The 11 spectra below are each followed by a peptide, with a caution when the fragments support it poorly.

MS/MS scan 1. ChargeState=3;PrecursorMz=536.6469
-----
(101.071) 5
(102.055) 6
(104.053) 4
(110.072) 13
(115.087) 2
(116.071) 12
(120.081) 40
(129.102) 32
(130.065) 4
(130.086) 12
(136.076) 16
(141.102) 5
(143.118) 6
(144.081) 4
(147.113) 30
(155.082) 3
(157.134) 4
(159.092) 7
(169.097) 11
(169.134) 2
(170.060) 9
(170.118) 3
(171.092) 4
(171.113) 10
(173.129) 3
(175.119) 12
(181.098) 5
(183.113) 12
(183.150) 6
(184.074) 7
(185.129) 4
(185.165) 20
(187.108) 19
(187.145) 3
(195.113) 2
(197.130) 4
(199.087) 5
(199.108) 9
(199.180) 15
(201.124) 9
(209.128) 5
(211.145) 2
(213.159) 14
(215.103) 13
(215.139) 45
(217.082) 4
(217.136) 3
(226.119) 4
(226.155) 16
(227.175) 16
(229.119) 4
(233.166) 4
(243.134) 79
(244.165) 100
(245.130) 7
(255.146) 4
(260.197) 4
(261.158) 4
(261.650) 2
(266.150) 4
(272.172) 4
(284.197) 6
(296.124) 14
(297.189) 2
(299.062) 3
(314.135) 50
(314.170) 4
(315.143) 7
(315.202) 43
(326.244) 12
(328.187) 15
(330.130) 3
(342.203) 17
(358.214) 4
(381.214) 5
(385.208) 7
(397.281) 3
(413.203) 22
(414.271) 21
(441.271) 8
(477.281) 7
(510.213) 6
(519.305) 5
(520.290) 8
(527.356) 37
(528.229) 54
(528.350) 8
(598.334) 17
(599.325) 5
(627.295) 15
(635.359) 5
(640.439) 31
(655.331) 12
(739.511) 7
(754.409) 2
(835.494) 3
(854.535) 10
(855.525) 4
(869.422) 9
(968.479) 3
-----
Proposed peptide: VE(+14.02)VPTDVDVILVAPK
Conf.: 85%
Could also be: something else - 15%
Mods: methylation on E2 | Chemical formula: C74H126N16O23 | Backbone bonds with an ion: 11 of 14 | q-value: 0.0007 | Observed mass: 1606.919 Da | Residues the ladder does not order: V1-E2, P4-D6
Fragment assignments:
147.113  y1
244.165  y2
315.202  y3
414.271  y4
527.356  y5
640.439  y6
739.511  y7
854.535  y8
243.134  b2
342.203  b3
655.331  b6
869.422  b8
129.102  y1-18
130.086  y1-17
226.155  y2-18
215.139  a2
284.197  int. LVA
296.124  int. PTD-18
314.135  int. PTD
314.170  int. VDV
326.244  int. VIL
328.187  int. DVI
330.130  int. DVD
397.281  int. ILVA
413.203  int. VPTD
441.271  int. DVIL
528.229  int. PTDVD
627.295  int. PTDVDV

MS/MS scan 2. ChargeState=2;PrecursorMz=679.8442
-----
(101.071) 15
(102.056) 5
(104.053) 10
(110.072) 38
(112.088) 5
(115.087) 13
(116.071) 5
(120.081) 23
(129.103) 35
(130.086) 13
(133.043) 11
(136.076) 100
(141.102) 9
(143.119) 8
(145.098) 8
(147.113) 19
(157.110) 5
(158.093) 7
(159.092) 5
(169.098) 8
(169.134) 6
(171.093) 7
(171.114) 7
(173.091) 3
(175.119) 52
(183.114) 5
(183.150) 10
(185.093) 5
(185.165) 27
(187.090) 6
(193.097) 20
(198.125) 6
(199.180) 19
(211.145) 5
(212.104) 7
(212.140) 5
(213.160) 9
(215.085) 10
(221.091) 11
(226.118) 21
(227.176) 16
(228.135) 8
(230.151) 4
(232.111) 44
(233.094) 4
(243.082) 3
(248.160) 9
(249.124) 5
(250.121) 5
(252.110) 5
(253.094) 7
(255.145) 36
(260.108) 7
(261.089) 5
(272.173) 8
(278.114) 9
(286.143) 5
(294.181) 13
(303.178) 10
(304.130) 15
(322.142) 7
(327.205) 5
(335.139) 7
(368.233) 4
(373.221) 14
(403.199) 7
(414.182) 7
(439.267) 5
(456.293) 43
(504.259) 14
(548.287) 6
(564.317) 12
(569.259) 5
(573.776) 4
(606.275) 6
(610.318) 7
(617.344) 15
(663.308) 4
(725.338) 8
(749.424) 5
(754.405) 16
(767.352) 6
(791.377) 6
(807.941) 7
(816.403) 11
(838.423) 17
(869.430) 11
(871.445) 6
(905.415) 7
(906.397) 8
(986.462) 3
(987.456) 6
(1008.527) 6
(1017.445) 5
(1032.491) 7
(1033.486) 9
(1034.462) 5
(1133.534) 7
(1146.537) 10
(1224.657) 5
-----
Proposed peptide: VINYN(+0.98)HLMPTR
Conf.: 99%
Mods: deamidation on N5 | Chemical formula: C60H95N17O17S | Backbone bonds with an ion: 8 of 10 | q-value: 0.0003 | Observed mass: 1357.674 Da | Residues the ladder does not order: V1-I2, P9-T10
Fragment assignments:
175.119  y1
373.221  y3
504.259  y4
617.344  y5
754.405  y6
869.430  y7
1032.491  y8
1146.537  y9
573.776  y9(2+)
213.160  b2
327.205  b3
986.462  b8
157.110  y1-18
158.093  y1-17
185.165  a2
104.053  imm M
110.072  imm H
112.088  imm R-17
136.076  imm Y
1033.486  y8 13C

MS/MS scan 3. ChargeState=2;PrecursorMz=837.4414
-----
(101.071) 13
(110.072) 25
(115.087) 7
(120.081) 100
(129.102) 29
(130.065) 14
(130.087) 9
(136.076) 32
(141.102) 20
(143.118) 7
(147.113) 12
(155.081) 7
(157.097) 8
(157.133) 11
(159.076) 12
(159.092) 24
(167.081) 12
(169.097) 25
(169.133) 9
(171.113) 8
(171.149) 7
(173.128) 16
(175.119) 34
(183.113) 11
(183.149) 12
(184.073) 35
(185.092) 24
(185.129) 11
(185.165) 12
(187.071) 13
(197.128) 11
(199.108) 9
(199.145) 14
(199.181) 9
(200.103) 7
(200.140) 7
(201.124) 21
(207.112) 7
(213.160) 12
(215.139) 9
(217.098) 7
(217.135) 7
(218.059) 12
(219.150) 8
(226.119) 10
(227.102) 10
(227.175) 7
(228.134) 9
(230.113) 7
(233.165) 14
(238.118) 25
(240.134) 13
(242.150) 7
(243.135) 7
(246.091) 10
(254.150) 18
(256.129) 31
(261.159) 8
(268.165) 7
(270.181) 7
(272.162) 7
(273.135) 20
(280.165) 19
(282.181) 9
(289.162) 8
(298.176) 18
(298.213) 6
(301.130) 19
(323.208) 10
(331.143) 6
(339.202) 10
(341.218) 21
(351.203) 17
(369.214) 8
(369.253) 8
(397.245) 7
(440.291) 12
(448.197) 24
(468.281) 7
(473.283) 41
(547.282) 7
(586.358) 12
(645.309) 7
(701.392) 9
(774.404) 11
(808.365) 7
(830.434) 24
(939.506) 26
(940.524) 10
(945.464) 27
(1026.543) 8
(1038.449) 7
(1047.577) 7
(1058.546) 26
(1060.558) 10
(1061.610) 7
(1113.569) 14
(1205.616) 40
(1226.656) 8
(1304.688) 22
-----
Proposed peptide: APSIVFIDELDAIGGR picked at isotope +1
Conf.: 90%
Mods: none | Chemical formula: C75H121N19O24 | Backbone bonds with an ion: 11 of 15 | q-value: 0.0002 | Observed mass: 1672.868 Da (M+1 peak) | Residues the ladder does not order: A1-P2, L10-D11, A12-I13
Fragment assignments:
175.119  y1
289.162  y3
473.283  y5
701.392  y7
830.434  y8
945.464  y9
1058.546  y10
1205.616  y11
1304.688  y12
169.097  b2
256.129  b3
369.214  b4
468.281  b5
238.118  b3-18
351.203  b4-18
141.102  a2
228.134  a3
341.218  a4
242.150  int. AIG
280.165  int. PSI-18
298.176  int. PSI
397.245  int. PSIV
120.081  imm F

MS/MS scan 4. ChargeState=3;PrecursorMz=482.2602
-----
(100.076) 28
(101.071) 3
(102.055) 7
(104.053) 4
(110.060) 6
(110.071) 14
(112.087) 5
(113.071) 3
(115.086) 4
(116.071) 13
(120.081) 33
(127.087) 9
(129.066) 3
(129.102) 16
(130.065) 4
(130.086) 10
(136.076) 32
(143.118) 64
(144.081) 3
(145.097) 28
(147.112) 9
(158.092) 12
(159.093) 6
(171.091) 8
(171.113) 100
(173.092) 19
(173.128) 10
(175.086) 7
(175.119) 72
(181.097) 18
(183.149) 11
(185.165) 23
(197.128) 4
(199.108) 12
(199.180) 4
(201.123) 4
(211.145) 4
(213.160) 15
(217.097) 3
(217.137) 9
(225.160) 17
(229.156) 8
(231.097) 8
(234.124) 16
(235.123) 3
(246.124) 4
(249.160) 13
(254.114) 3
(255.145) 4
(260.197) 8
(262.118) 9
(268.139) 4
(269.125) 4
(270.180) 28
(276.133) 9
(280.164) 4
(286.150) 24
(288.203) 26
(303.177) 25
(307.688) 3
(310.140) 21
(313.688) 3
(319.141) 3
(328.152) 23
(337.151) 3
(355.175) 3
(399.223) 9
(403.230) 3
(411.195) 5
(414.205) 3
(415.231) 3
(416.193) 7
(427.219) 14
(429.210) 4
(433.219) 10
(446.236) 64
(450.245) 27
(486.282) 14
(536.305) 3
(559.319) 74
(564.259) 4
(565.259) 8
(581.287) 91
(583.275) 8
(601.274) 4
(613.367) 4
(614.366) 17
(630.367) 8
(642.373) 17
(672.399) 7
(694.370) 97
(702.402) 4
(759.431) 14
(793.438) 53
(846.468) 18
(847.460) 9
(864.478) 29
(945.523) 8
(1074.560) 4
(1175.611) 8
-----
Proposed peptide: ATPTEVSSILE(+14.02)QR
Conf.: 90%
Mods: methylation on E11 | Chemical formula: C61H105N17O23 | Backbone bonds with an ion: 11 of 12 | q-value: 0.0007 | Observed mass: 1443.759 Da | Residues the ladder does not order: A1-T2
Fragment assignments:
175.119  y1
303.177  y2
446.236  y3
559.319  y4
280.164  y4(2+)
672.399  y5
759.431  y6
846.468  y7
945.523  y8
1074.560  y9
1175.611  y10
173.092  b2
158.092  y1-17
286.150  y2-17
429.210  y3-17
415.231  y7-17(2+)
581.287  b6-18
145.097  a2
310.140  int. PTE-18
328.152  int. PTE
427.219  int. PTEV
101.071  imm Q
102.055  imm E
112.087  imm R-17

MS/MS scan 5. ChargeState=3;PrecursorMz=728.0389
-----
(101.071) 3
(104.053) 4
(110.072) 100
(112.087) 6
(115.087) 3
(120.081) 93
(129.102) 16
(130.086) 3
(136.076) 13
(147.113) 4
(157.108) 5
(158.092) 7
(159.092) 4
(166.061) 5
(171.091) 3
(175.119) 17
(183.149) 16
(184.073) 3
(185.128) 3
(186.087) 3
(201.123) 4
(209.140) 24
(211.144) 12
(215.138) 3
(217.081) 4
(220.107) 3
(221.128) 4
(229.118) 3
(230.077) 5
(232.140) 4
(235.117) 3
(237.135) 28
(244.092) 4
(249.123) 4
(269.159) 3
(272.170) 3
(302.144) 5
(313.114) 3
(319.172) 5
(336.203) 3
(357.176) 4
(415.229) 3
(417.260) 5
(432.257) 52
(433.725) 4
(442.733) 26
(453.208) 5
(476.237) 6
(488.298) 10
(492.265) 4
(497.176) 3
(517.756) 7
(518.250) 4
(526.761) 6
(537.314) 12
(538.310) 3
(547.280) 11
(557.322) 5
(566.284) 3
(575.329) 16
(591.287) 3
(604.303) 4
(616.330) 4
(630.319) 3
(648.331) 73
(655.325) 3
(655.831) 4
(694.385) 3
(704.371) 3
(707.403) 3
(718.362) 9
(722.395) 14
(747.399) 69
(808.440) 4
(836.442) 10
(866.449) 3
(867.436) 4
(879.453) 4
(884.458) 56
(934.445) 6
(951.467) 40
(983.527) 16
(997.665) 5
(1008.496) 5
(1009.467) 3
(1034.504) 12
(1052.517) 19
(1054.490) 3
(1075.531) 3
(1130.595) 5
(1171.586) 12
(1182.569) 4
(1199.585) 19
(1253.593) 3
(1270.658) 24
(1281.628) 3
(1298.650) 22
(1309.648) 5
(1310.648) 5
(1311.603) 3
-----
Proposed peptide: RIFASFNDTFVHVTDLSGR
Conf.: 99%
Mods: none | Chemical formula: C98H148N28O29 | Backbone bonds with an ion: 16 of 18 | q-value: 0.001 | Observed mass: 2181.095 Da | Residues the ladder does not order: R1-F3
Fragment assignments:
175.119  y1
232.140  y2
319.172  y3
432.257  y4
547.280  y5
648.331  y6
747.399  y7
884.458  y8
442.733  y8(2+)
983.527  y9
492.265  y9(2+)
1130.595  y10
616.330  y11(2+)
417.260  b3
488.298  b4
575.329  b5
722.395  b6
836.442  b7
951.467  b8
476.237  b8(2+)
1052.517  b9
526.761  b9(2+)
1199.585  b10
1298.650  b11
718.362  b12(2+)
157.108  y1-18
158.092  y1-17
302.144  y3-17
415.229  y4-17
630.319  y6-18
866.449  y8-18
867.436  y8-17
433.725  y8-18(2+)
557.322  b5-18
934.445  b8-17
1034.504  b9-18
517.756  b9-18(2+)
518.250  b9-17(2+)
591.287  b10-18(2+)
1281.628  b11-17
1171.586  a10
1270.658  a11
201.123  int. VT
209.140  int. VH-28
217.081  int. DT
221.128  int. TF-28
229.118  int. DL
230.077  int. ND
237.135  int. VH
249.123  int. TF
336.203  int. VHV
453.208  int. HVTD
110.072  imm H
112.087  imm R-17
120.081  imm F

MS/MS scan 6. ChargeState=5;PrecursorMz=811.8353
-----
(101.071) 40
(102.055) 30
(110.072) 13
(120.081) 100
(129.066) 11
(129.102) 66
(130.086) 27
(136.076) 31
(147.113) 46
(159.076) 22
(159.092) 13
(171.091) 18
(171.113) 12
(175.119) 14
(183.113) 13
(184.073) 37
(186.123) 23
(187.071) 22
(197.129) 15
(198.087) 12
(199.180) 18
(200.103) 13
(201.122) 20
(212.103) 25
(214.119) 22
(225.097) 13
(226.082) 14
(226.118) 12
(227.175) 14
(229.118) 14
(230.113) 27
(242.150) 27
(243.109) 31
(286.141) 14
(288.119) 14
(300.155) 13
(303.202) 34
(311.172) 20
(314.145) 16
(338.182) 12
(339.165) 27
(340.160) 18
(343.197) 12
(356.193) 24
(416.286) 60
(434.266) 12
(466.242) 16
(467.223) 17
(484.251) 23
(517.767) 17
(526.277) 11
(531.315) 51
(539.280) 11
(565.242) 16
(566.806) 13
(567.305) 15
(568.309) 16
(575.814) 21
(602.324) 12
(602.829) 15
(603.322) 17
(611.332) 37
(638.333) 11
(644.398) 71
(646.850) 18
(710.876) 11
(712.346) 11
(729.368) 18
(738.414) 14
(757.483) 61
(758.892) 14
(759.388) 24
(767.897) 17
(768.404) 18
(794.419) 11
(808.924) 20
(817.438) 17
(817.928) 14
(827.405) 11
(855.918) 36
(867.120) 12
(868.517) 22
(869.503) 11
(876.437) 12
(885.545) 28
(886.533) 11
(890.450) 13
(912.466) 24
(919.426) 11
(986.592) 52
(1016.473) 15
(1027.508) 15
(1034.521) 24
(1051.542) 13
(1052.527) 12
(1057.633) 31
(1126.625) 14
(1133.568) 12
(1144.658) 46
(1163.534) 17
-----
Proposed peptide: QNLQKPNVEVAAQNVFNKPNGAFTGEISATQLLDLGVK picked at isotope +2
Conf.: 55%
Could also be: QNLQKPNVEVAAQNVFNKPN(+0.98)GAFTGEISATQLLDLGVK picked at isotope +1 - 30%; QNLQKPNVEVAAQNVFN(+0.98)KPNGAFTGEISATQLLDLGVK picked at isotope +1 - 5%
Deamidation and a 13C precursor both add about 1 Da.
Observed mass: 4054.140 Da (M+2 peak)
Fragment assignments, assuming the first:
147.113  y1
303.202  y3
416.286  y4
531.315  y5
644.398  y6
757.483  y7
885.545  y8
986.592  y9
1057.633  y10
1144.658  y11
243.109  b2
356.193  b3
484.251  b4
1051.542  b9
526.277  b9(2+)
575.814  b10(2+)
611.332  b11(2+)
646.850  b12(2+)
710.876  b13(2+)
767.897  b14(2+)
817.438  b15(2+)
129.102  y1-18
130.086  y1-17
868.517  y8-17
434.266  y8-18(2+)
225.097  b2-18
226.082  b2-17
338.182  b3-18
339.165  b3-17
466.242  b4-18
467.223  b4-17
1034.521  b9-17
517.767  b9-17(2+)
566.806  b10-18(2+)
567.305  b10-17(2+)
602.324  b11-18(2+)
638.333  b12-17(2+)
758.892  b14-18(2+)
759.388  b14-17(2+)
808.924  b15-17(2+)
101.071  a1
129.066  int. GA
159.076  int. TG
171.113  int. VA
183.113  int. IS-18
186.123  int. NV-28
187.071  int. GE
199.180  int. LL-28
200.103  int. AQ
201.122  int. IS
212.103  int. PN
214.119  int. NV
227.175  int. LL
229.118  int. VE
230.113  int. TQ
242.150  int. LQ
286.141  int. DLG
288.119  int. TGE
300.155  int. EVA
311.172  int. PNV
314.145  int. AQN
340.160  int. PNGA
343.197  int. TQL
539.280  int. PNVEV
102.055  imm E
120.081  imm F
602.829  b11-18(2+) 13C
768.404  b14(2+) 13C

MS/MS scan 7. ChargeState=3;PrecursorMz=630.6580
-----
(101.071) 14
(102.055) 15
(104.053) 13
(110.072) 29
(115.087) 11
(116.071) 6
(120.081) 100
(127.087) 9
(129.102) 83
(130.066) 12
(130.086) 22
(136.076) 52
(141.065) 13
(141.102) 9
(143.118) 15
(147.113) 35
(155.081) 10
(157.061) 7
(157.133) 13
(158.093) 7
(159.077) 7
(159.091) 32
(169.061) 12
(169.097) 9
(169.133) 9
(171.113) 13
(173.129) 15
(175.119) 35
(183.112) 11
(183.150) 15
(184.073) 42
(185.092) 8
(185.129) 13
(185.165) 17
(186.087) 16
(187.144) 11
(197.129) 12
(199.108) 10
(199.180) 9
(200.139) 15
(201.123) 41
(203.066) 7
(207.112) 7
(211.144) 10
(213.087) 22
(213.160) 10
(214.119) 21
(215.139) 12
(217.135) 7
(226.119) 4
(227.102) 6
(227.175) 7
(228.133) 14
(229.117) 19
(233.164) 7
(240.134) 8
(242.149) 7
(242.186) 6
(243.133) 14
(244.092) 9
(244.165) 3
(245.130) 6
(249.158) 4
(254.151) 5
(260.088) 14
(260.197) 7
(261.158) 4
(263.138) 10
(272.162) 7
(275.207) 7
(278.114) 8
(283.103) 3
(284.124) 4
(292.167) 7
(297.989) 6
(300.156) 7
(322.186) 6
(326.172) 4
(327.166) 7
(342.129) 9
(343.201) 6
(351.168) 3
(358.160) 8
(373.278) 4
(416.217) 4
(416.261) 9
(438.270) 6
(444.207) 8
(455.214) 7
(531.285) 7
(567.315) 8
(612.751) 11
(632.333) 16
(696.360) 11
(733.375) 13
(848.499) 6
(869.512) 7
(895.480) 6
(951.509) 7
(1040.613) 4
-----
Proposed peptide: SN(+0.98)GLAPDLPEDLYMLIK
Conf.: 45%
Could also be: something else - 55%
Observed mass: 1888.952 Da
Fragment assignments:
147.113  y1
260.197  y2
373.278  y3
187.144  y3(2+)
203.066  b2
260.088  b3
444.207  b5
129.102  y1-18
130.086  y1-17
242.186  y2-18
416.217  a5
102.055  imm E
104.053  imm M
136.076  imm Y

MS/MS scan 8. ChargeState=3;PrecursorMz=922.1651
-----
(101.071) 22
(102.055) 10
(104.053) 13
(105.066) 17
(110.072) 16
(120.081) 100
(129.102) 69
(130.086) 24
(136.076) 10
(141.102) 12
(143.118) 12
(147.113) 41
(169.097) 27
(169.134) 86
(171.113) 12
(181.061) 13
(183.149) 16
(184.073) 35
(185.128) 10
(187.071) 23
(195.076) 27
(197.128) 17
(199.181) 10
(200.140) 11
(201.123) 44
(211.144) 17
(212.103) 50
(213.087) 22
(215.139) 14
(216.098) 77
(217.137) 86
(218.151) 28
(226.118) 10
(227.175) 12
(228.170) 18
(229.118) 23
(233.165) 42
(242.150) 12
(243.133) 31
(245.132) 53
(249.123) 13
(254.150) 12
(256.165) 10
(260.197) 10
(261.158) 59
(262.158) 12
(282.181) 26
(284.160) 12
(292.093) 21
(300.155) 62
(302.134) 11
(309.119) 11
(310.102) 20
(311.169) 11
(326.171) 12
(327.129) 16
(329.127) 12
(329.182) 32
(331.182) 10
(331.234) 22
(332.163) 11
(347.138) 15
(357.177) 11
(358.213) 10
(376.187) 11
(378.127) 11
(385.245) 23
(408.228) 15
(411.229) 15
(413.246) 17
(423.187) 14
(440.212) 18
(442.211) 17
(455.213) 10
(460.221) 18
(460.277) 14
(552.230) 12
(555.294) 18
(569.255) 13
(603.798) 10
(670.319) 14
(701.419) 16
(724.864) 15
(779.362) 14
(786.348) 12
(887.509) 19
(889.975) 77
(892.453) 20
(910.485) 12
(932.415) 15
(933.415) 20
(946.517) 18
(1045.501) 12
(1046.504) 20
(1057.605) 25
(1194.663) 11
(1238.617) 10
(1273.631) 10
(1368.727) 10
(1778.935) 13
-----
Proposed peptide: LMSQLEGIIPALESSHGIWGALELAK picked at isotope +1
Conf.: 99%
Mods: none | Chemical formula: C125H203N31O37S | Backbone bonds with an ion: 13 of 25 | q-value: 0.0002 | Observed mass: 2763.473 Da (M+1 peak) | Residues the ladder does not order: L1-M2, L5-I8, P10-E13, G17-W19, G20-L22
Fragment assignments:
147.113  y1
218.151  y2
331.234  y3
460.277  y4
701.419  y7
1057.605  y10
1194.663  y11
1368.727  y13
1778.935  y17
889.975  y17(2+)
946.517  y18(2+)
245.132  b2
332.163  b3
460.221  b4
129.102  y1-18
130.086  y1-17
200.140  y2-18
201.123  y2-17
442.211  b4-18
555.294  b5-18
217.137  a2
242.150  int. GAL
282.181  int. IPA
300.155  int. LEG
311.169  int. SQL-18
329.127  int. MSQ-18
329.182  int. SQL
347.138  int. MSQ
101.071  imm Q
102.055  imm E
104.053  imm M
110.072  imm H

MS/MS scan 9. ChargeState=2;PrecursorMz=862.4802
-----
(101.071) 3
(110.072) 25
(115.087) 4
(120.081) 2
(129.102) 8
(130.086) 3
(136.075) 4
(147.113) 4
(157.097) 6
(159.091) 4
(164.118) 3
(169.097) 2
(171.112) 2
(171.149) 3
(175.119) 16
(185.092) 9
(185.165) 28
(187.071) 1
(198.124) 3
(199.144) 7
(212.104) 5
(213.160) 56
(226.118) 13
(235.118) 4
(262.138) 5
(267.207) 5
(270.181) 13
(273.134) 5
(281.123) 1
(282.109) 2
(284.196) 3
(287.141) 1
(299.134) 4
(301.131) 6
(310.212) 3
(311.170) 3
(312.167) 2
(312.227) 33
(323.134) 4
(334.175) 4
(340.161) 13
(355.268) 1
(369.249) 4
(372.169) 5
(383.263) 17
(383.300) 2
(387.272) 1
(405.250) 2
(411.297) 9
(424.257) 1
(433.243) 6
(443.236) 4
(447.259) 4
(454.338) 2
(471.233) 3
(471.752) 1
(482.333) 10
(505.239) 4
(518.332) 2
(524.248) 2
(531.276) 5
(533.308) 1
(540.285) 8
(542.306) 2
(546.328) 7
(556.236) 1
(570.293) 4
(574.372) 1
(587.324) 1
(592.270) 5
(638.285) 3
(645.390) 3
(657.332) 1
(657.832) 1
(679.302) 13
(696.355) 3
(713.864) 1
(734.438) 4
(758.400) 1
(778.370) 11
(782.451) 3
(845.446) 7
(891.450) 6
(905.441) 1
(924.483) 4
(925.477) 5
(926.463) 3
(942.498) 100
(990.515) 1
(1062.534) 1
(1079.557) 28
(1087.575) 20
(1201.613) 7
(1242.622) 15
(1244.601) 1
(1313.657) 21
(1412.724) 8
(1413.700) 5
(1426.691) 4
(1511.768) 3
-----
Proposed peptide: VIVVAYHPSNNE(+14.02)LVR
Conf.: 85%
Could also be: something else - 15%
Mods: methylation on E12 | Chemical formula: C78H126N22O22 | Backbone bonds with an ion: 9 of 14 | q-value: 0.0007 | Observed mass: 1722.946 Da | Residues the ladder does not order: V1-I2, S9-E12, L13-V14
Fragment assignments:
175.119  y1
387.272  y3
845.446  y7
942.498  y8
471.752  y8(2+)
1079.557  y9
540.285  y9(2+)
1242.622  y10
1313.657  y11
657.332  y11(2+)
1412.724  y12
213.160  b2
312.227  b3
411.297  b4
482.333  b5
645.390  b6
782.451  b7
924.483  y8-18
925.477  y8-17
1062.534  y9-17
531.276  y9-18(2+)
185.165  a2
383.300  a4
454.338  a5
157.097  int. PS-28
171.112  int. VA
171.149  int. VV-28
185.092  int. PS
199.144  int. VV
235.118  int. HP
270.181  int. VVA
273.134  int. YH-28
281.123  int. PSN-18
299.134  int. PSN
301.131  int. YH
334.175  int. VAY
372.169  int. AYH
383.263  int. IVVA
433.243  int. VVAY
471.233  int. VAYH
556.236  int. PSNNE(+14.02)
110.072  imm H
136.075  imm Y
657.832  y11(2+) 13C

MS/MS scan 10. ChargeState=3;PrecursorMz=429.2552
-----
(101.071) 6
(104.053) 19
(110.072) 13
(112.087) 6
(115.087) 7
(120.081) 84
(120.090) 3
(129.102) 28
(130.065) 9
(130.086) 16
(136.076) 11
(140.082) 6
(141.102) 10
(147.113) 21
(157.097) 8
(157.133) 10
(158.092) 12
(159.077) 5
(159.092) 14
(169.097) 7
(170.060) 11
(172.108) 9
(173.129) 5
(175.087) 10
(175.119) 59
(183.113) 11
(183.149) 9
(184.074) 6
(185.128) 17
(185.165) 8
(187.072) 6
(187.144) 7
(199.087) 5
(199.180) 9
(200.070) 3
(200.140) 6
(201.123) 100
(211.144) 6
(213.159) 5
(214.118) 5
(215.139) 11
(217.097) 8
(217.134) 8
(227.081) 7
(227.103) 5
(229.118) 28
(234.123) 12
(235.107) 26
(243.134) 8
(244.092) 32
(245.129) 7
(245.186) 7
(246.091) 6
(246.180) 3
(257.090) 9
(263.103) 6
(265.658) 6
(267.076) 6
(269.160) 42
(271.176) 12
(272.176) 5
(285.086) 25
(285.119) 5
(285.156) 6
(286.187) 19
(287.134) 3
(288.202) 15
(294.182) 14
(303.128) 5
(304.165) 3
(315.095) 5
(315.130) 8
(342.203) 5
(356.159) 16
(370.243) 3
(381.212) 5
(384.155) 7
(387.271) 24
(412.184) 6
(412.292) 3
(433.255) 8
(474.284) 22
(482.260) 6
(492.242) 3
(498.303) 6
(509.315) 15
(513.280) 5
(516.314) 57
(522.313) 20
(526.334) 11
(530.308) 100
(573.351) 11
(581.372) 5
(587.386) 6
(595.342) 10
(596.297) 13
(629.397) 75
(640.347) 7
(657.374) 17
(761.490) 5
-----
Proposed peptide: KLAVNMVPFPR(+14.02)
Conf.: 35%
Could also be: something else - 65%
Observed mass: 1284.744 Da
Fragment assignments:
286.187  y2
433.255  y3
217.134  y3(2+)
530.308  y4
265.658  y4(2+)
412.292  b4
526.334  b5
657.374  b6
172.108  y1-17
269.160  y2-17
513.280  y4-17
640.347  b6-17
285.156  int. AVN
104.053  imm M
120.081  imm F

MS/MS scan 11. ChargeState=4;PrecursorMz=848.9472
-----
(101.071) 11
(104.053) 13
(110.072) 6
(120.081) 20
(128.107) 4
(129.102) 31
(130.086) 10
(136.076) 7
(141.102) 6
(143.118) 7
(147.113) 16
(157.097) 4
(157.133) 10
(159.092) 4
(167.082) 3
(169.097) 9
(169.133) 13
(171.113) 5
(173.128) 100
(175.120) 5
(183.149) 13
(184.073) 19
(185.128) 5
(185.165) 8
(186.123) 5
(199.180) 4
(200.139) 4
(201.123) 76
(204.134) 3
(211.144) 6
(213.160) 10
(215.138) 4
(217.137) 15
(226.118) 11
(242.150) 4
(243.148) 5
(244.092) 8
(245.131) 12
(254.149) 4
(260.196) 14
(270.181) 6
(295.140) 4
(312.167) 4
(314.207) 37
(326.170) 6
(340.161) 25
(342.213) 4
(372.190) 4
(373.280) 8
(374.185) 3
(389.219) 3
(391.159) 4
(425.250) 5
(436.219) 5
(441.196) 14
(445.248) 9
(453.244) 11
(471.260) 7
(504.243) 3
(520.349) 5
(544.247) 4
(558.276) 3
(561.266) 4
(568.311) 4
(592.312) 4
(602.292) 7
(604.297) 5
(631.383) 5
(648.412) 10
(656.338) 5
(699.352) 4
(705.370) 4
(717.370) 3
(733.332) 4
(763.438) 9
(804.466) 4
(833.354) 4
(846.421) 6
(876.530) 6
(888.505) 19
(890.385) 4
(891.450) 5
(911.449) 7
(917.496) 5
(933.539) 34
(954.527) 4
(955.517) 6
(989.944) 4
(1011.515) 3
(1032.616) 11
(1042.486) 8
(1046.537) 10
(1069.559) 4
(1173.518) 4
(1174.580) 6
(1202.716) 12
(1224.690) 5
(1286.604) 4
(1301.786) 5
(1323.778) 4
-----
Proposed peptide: unassigned
Observed mass: 3391.760 Da

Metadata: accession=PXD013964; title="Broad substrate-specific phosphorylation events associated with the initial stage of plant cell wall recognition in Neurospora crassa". Source organism: Neurospora crassa. Sample conditions: strain: FGSC 2489; genotype: wild type; medium: Vogel's salts, pre-grown on 2% sucrose; treatment: glucomannodextrins; dose: 2 mM; time: 2 minute. Digestion protease: trypsin. Measurements were performed with Q Exactive as the instrument.